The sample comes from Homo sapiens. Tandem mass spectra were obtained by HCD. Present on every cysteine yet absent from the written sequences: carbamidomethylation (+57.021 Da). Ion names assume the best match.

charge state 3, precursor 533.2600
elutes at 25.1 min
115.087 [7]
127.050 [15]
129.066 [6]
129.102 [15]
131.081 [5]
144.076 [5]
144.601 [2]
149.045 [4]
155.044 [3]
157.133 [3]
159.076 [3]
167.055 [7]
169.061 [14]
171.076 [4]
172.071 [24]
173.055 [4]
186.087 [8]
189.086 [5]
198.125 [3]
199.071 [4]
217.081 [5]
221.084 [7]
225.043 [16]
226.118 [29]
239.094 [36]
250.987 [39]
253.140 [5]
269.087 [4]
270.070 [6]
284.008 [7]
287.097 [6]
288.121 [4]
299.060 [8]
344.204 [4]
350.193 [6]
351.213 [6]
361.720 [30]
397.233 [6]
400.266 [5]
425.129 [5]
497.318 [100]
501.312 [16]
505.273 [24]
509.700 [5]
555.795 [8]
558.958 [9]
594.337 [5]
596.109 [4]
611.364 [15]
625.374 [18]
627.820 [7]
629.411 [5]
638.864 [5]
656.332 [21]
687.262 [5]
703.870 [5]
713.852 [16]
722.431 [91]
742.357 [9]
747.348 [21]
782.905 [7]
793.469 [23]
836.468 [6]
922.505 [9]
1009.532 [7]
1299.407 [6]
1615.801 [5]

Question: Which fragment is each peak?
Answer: 400.266 = y3 | 497.318 = y4 | 625.374 = y5 | 722.431 = y6 | 361.720 = y6^2+ | 793.469 = y7 | 397.233 = y7^2+ | 922.505 = y8 | 1009.532 = y9 | 505.273 = y9^2+ | 555.795 = y10^2+ | 627.820 = y12^2+ | 656.332 = y13^2+ | 713.852 = y14^2+ | 742.357 = y15^2+ | 172.071 = b2 | 287.097 = b3 | 129.102 = y1-18 | 155.044 = b2-17 | 269.087 = b3-18 | 270.070 = b3-17 | 144.076 = a2 | 171.076 = internal ST-18 | 173.055 = internal GD | 189.086 = internal ST | 199.071 = internal SE-18 | 217.081 = internal SE | 226.118 = internal PQ | 351.213 = internal PPR

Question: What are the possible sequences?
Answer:
- NGDGGSTSEAPQPPRK | confident, 99%

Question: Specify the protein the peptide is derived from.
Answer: Mortality factor 4-like protein 2 (MORF4L2, Q15014), residues 85 to 100.

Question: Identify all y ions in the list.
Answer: y3, y4, y5, y6, y7, y8, y9, y10, y12, y13, y14 and y15.

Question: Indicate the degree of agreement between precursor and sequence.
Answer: Referenced to the computed m/z of 533.2570, the error is +5.6 ppm.